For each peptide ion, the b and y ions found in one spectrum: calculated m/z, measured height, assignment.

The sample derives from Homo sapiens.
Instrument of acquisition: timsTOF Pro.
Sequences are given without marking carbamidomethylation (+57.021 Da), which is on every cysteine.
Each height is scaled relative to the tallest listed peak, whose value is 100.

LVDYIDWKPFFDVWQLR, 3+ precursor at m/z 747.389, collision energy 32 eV
491.250 30 b4
602.341 46 y4
604.334 33 b5
816.436 41 y6
819.914 100 b13++
875.459 54 y13++
1014.504 58 y15++
1064.039 71 y16++
1207.626 47 y9

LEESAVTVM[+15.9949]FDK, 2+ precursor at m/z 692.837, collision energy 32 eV
243.134 33 b2
262.140 55 y2
372.177 35 b3
409.208 22 y3
530.246 50 b5
556.244 71 y4
629.314 52 b6
655.312 30 y5
730.362 32 b7
756.360 100 y6
855.428 73 y7
926.465 17 y8
1013.497 56 y9
1142.540 77 y10
1271.582 27 y11

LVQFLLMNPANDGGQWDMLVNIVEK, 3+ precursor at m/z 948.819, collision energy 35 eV
488.287 49 b4
488.308 51 y4
530.789 76 y9++
601.371 37 b5
602.351 50 y5
701.419 52 y6
714.455 52 b6
802.393 54 y14++
814.503 51 y7
845.495 53 b7
859.414 65 y15++
943.459 100 y17++
945.544 31 y8
959.538 51 b8
1000.481 42 y18++
1060.571 35 y9

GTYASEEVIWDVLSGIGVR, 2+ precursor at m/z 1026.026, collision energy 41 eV
322.140 50 b3
331.209 43 y3
393.177 41 b4
444.293 94 y4
501.314 56 y5
588.346 61 y6
701.430 35 y7
738.294 55 b7
800.499 87 y8
837.362 100 b8
915.526 64 y9
950.447 71 b9
1101.605 43 y10
1136.526 45 b10
1214.689 55 y11
1313.758 11 y12
1350.621 19 b12
1442.800 37 y13
1463.705 23 b13
1550.737 25 b14

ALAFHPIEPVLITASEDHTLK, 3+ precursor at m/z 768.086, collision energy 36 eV
403.234 73 b4
450.725 45 y8++
488.766 78 b9++
498.303 47 y4
501.249 39 y9++
538.300 100 b10++
540.293 13 b5
557.791 70 y10++
613.330 51 y5
614.333 73 y11++
651.384 81 b12++
701.908 76 b13++
742.373 34 y6
750.430 17 b7
780.943 56 b15++
829.405 62 y7
879.472 60 b8
881.983 59 y16++
900.442 57 y8
950.512 49 y17++
976.525 19 b9
1001.490 55 y9
1075.594 41 b10
1078.573 67 b20++
1114.574 37 y10
1188.678 37 b11
1227.658 15 y11

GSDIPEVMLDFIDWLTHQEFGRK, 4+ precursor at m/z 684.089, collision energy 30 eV
507.304 87 y4
698.336 80 b7
765.397 69 y12++
896.444 58 y14++
952.986 82 y15++
1068.041 100 y17++
1132.562 83 y18++

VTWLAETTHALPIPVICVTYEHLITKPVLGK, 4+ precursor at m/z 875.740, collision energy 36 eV
500.287 85 b4
513.340 52 y5
520.264 90 b9++
553.358 48 y10++
555.783 100 b10++
612.325 80 b11++
660.851 67 b12++
699.411 52 y12++
749.935 38 y13++
799.469 82 y14++
801.414 39 b7
855.566 68 y8
936.027 73 y16++
985.561 68 y17++
1001.545 96 b18++
1034.087 60 y18++
1105.709 44 y10
1110.558 17 b10
1139.156 83 y20++
1223.642 51 b11

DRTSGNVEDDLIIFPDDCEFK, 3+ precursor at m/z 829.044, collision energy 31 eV
259.122 42 b5++
455.684 31 y7++
487.712 34 b9++
517.237 34 b5
529.218 38 y8++
545.226 40 b10++
585.760 35 y9++
601.768 55 b11++
631.279 31 b6
642.302 27 y10++
658.310 100 b12++
698.281 16 y5
714.852 46 b13++
730.348 24 b7
788.386 32 b14++
813.308 12 y6
859.390 9 b8
910.361 51 y7
1057.430 49 y8
1089.444 22 b10
1170.514 32 y9
1202.528 21 b11
1315.612 31 b12
1428.697 16 b13
1575.765 24 b14

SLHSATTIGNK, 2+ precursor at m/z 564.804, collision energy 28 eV
318.177 85 y3
338.182 86 b3
431.261 100 y4
633.357 47 y6
704.394 44 y7
791.426 83 y8
811.431 47 b8
868.452 98 b9
928.485 32 y9
982.495 62 b10

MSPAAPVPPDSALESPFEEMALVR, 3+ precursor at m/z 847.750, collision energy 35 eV
847.409 100 y15++
848.433 56 b9
994.503 24 y8
1042.522 96 y19++
1050.492 44 b11
1121.530 88 b12

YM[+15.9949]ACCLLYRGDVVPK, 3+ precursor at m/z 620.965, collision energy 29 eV
244.166 68 y2
311.106 34 b2
343.234 46 y3
382.143 100 b3
442.302 26 y4
523.803 74 y9++
542.174 32 b4
557.329 27 y5
580.345 35 y10++
614.351 27 y6
660.361 22 y11++
710.296 60 b11++
740.376 81 y12++
759.831 85 b12++
775.895 90 y13++
849.412 86 y14++
933.515 40 y8

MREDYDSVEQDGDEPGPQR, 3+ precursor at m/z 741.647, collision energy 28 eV
277.656 70 y5++
303.178 5 y2
342.177 28 y6++
400.230 36 y3
417.191 20 b3
449.174 44 b7++
457.252 33 y4
485.715 25 y9++
498.708 38 b8++
532.218 15 b4
549.744 57 y10++
554.305 100 y5
563.229 29 b9++
614.265 33 y11++
627.259 38 b10++
663.800 24 y12++
683.347 47 y6
684.772 33 b11++
695.282 26 b5
713.283 8 b12++
770.796 19 b13++
798.374 37 y7
810.309 12 b6
835.318 39 b14++
855.396 33 y8
883.844 11 b15++
897.341 35 b7
912.355 18 b16++
960.881 19 b17++
968.396 8 y17++
970.422 35 y9
996.409 22 b8
1024.911 21 b18++
1098.481 26 y10
1125.452 20 b9
1227.524 17 y11
1253.510 10 b10
1669.628 10 b14

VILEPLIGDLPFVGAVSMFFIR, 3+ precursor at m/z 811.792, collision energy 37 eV
288.203 46 y2
326.244 45 b3
435.271 30 y3
455.286 60 b4
563.807 19 y10++
582.340 34 y4
665.423 51 b6
685.868 90 y12++
713.380 59 y5
742.410 23 y13++
778.507 34 b7
800.412 100 y6
835.529 41 b8
899.481 46 y7
950.556 37 b9
970.518 30 y8
990.045 30 y18++
1027.539 54 y9
1054.566 50 y19++
1063.640 70 b10
1126.608 58 y10
1273.676 43 y11
1370.729 26 y12